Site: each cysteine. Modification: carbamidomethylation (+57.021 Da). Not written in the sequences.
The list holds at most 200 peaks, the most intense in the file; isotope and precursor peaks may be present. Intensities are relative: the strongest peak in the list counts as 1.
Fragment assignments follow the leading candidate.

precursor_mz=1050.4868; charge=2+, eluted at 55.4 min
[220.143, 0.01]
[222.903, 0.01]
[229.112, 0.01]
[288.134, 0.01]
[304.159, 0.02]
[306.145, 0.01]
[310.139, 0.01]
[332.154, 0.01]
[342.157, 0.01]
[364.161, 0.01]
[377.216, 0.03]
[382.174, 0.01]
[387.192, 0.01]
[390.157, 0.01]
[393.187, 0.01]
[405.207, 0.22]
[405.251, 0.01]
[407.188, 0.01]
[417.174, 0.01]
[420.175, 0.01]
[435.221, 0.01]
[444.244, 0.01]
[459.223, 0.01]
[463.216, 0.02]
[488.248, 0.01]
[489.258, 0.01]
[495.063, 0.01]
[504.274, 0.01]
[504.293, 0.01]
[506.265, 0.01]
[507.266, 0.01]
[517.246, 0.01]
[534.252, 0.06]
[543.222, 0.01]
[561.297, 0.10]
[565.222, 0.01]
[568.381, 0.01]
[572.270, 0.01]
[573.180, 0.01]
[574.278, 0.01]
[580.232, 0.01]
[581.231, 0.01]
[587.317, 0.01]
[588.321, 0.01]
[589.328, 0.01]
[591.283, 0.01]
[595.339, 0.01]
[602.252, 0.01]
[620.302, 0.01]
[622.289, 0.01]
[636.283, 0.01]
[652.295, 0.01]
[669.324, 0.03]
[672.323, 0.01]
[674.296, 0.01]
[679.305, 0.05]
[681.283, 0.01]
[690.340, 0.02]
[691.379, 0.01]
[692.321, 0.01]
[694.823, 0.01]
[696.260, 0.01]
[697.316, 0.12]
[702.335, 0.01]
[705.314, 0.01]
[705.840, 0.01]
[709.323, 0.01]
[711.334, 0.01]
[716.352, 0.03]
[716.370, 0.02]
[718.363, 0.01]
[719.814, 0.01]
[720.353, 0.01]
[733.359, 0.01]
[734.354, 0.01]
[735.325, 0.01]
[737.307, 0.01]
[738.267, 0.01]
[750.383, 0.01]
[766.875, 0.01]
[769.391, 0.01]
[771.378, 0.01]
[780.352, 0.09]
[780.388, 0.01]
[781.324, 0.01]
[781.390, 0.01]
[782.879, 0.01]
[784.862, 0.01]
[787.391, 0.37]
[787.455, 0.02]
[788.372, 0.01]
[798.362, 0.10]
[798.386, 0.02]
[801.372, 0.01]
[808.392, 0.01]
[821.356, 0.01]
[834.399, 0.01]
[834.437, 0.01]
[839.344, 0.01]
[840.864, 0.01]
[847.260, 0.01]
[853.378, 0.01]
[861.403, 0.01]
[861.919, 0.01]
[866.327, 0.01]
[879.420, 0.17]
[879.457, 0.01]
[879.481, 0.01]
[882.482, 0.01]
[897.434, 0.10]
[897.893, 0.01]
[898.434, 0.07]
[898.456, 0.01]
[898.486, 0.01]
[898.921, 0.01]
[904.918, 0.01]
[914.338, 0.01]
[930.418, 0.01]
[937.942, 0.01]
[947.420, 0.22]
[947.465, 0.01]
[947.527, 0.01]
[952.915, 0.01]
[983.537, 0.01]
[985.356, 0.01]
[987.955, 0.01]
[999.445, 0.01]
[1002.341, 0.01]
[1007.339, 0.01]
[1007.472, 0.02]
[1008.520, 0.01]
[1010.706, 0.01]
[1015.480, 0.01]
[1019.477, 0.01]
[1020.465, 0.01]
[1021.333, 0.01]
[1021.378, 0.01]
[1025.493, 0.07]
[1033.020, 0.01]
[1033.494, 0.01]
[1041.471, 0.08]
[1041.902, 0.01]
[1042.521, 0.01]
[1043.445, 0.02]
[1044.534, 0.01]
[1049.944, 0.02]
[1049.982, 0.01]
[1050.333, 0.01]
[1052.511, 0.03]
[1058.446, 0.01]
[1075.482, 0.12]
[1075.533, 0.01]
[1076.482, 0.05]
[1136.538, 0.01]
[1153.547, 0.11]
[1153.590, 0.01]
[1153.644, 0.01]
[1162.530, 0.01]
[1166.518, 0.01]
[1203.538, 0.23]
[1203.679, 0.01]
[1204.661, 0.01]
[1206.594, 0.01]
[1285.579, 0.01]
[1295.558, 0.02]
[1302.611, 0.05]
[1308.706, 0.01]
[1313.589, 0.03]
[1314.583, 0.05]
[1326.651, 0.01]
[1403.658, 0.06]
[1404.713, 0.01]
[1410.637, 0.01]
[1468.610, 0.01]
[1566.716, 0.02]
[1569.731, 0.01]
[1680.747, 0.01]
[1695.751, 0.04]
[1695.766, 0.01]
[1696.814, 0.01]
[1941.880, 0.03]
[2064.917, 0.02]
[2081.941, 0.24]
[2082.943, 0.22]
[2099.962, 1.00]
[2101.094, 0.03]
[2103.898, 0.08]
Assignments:
304.159  y2
504.274  y4
561.297  y5
690.340  y6
787.391  y7
947.420  y8
1075.482  y9
1203.538  y10
1302.611  y11
1403.658  y12
702.335  y12^2
1566.716  y13
1941.880  y16
306.145  b3
405.207  b4
534.252  b5
697.316  b6
798.362  b7
897.434  b8
1025.493  b9
1153.547  b10
1313.589  b11
1410.637  b12
1695.751  b15
387.192  y3-18
672.323  y6-18
769.391  y7-18
1058.446  y9-17
1285.579  y11-17
288.134  b3-18
679.305  b6-18
780.352  b7-18
879.420  b8-18
1007.472  b9-18
1136.538  b10-17
1295.558  b11-18
377.216  a4
669.324  a6
1041.471  prec-18^2
2099.962  prec
463.216  int SFVE
898.434  b8 M+1
1076.482  y9 M+1
Top hit: ASFVEYTVQQCPEGVTER
Confidence: 99%
PTMs: only the fixed ones
Chemical formula: C90H138N24O32S
Theoretical neutral mass: 2098.9630 Da
Precursor mass error: -1.9 ppm
Explained intensity: 69%
Cleavages seen: 15 of 17
Source protein: Si:ch211-262h13.5 (si:ch211-262h13.5, A0A8D0AD18)
Measured neutral mass: 2098.959 Da
Residues whose order the peaks leave open: A1-S2, E17-R18

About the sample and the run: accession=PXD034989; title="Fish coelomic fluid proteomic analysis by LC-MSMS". Proteins were proteolysed with trypsin. The mass spectrometer was timsTOF Pro.